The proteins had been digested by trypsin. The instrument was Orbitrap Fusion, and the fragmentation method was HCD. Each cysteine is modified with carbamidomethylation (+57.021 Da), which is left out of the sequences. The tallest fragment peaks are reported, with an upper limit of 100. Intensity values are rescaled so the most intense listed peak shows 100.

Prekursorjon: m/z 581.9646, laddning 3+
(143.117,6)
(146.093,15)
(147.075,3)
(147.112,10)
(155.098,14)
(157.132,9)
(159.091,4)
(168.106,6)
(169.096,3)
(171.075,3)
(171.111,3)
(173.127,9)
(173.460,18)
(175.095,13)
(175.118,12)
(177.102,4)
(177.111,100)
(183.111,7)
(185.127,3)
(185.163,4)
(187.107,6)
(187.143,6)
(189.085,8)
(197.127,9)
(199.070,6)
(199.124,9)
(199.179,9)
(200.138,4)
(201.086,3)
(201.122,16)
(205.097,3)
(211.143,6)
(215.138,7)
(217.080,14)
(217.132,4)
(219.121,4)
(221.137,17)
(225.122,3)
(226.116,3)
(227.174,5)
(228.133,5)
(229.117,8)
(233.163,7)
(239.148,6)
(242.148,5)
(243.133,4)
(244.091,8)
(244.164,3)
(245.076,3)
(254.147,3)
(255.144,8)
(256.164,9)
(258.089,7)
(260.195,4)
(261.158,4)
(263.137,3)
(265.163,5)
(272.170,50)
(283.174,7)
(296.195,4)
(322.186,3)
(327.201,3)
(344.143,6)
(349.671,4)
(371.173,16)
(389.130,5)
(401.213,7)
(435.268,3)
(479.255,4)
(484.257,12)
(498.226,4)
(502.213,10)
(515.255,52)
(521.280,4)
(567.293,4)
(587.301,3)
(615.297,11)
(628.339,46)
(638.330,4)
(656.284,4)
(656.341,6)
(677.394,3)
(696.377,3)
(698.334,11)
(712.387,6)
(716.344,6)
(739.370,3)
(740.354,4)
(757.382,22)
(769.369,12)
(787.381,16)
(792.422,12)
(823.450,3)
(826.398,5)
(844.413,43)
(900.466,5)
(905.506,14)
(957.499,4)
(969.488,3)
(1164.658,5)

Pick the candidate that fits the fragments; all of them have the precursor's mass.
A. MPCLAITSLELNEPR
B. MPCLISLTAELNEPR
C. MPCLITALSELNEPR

C
Counting the matched b and y ions gives 11 for A, 9 for B and 15 for C.

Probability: 99%
Annotation:
175.118	y1
255.144	y2-NH3
272.170	y2
371.173	int(PCL)
389.130	b3
401.213	y3
479.255	y8^2
484.257	int(PCLI)
498.226	y4-NH3
502.213	b4
515.255	y4
587.301	a5
615.297	b5
628.339	y5
656.341	int(PCLITA)
698.334	b6-H2O
716.344	b6
739.370	y6-H2O
740.354	y6-NH3
757.382	y6
769.369	b7-H2O
787.381	b7
826.398	y7-H2O
844.413	y7
900.466	b8
957.499	y8
969.488	b9-H2O